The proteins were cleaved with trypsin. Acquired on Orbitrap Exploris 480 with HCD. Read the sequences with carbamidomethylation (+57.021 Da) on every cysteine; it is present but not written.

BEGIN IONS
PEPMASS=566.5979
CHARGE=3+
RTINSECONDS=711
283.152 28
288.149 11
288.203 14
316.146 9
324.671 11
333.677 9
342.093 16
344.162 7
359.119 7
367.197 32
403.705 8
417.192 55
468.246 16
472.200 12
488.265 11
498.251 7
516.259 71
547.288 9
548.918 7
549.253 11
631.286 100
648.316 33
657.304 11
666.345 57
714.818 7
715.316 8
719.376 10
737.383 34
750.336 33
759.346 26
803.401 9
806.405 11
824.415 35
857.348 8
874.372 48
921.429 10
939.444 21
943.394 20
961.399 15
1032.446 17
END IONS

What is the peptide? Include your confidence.
RMEVDQDSATPTYGK
Match confidence: confident

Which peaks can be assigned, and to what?
283.15 is y5++, 288.15 is b2, 316.15 is b5++, 324.67 is y6-H2O++, 333.68 is y6++, 359.12 is internal-DQD, 367.20 is y3, 403.71 is y8-H2O++, 417.19 is b3, 468.25 is y4, 472.20 is b8-H2O++, 488.27 is a4, 498.25 is b4-H2O, 516.26 is b4, 547.29 is y5-H2O, 631.29 is b5, 666.35 is y6, 719.38 is y7-H2O, 737.38 is y7, 759.35 is b6, 806.41 is y8-H2O, 824.42 is y8, 857.35 is b7-NH3, 874.37 is b7, 921.43 is y9-H2O, 939.44 is y9, 943.39 is b8-H2O, 961.40 is b8, 1032.45 is b9

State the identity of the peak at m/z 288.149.
The annotation at m/z 288.149 is b2, which stands for the first 2 residues (RM), charge 1+.

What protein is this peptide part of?
DNA-directed RNA polymerase subunit alpha (rpoA, Q1D748), residues 18 to 32.